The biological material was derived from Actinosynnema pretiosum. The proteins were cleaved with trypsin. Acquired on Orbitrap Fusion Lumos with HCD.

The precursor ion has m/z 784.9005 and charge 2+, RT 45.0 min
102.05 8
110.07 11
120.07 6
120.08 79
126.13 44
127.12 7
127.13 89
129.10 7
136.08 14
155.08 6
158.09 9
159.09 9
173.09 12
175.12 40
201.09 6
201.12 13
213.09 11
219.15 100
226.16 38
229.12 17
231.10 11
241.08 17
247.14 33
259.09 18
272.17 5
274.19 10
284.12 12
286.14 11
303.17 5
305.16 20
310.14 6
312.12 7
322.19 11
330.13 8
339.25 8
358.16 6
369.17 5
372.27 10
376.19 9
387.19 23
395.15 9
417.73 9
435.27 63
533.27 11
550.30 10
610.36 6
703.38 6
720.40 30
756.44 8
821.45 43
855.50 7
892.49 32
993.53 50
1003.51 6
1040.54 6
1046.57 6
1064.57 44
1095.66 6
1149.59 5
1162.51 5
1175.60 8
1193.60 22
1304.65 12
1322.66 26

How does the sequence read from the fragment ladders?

The precursor, m/z 784.9005 with charge state 2+, has neutral mass 1567.786 Da.

y ions read from the C-terminal end; the starting point is water plus a proton (19.018):
y1 175.12: +156.10 = R
y2 322.19: +147.07 = F
y3 435.27: +113.08 = L/I
y4 550.30: +115.03 = D
y6 720.40: +170.10 = a gap that fits A + V, or G + L/I (order open)
y7 821.45: +101.05 = T
y8 892.49: +71.04 = A
y9 993.53: +101.04 = T
y10 1064.57: +71.04 = A
y11 1193.60: +129.03 = E
y12 1322.66: +129.06 = E
Step from the last y ion to MH+: 246.13 = a gap that fits F + V (order open)

The b-ion series, read from the N-terminus, with a start of 1.007 (one proton):
b2 247.14: +246.13 = a gap that fits F + V (order open)
b3 376.19: +129.05 = E

Reading, N- to C-terminus: <246.13>EEATAT<170.10>DLFR (unresolved stretches are given as masses). Each L may be isoleucine.

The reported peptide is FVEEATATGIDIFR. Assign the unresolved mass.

FV accounts for the 246.13 gap (calc. 246.137).
GI accounts for the 170.10 gap (calc. 170.106).
Calculated mass 1567.788 Da; observed 1567.786 Da.

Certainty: 99%
Ion assignments: a2 at 219.15, imm F at 120.08, y3 at 435.27, y9 at 993.53, y10 at 1064.57, y7 at 821.45, y1 at 175.12, b2 at 247.14, y8 at 892.49, y6 at 720.40, y12 at 1322.66, internal TGID at 387.19, y11 at 1193.60, y2-NH3 at 305.16, internal EE at 259.09, internal EE-H2O at 241.08, internal VE at 229.12, internal VE-CO at 201.12, y12-H2O at 1304.65, internal AT at 173.09, y2 at 322.19, internal EE-CO at 231.10, y4-NH3 at 533.27, internal GID at 286.14, y4 at 550.30, b3 at 376.19, y1-NH3 at 158.09, imm E at 102.05, internal EEA at 330.13, y11-H2O at 1175.60, internal EEA-H2O at 312.12, internal EA at 201.09, internal AT-H2O at 155.08, y10-H2O at 1046.57, y6-NH3 at 703.38, internal VEE at 358.16